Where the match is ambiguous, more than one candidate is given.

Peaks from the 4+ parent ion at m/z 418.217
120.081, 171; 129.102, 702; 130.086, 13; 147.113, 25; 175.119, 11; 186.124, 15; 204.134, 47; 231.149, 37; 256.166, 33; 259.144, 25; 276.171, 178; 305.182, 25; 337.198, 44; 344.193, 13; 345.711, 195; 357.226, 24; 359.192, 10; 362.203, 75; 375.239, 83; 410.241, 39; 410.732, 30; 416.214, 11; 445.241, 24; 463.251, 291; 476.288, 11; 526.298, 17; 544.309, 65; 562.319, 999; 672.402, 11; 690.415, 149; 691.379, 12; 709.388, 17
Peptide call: GKHQSEMVQLDKNR
Est. probability: 60%
Neutral mass: 1668.839 Da
Assigned peaks: 175.12: y1, 186.12: b2

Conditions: Sample source (organism): Akkermansia muciniphila ATCC BAA-835. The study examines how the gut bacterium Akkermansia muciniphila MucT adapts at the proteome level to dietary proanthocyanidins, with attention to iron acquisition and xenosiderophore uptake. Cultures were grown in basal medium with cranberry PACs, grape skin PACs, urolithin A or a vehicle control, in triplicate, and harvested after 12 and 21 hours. Recorded for this sample: strain: MucT (ATCC BAA-835); material: cells; medium: basal medium; treatment: vehicle control; time: 21 h. Digestion of the proteins employed trypsin. Instrument: Orbitrap Exploris 480 (fragmentation by HCD).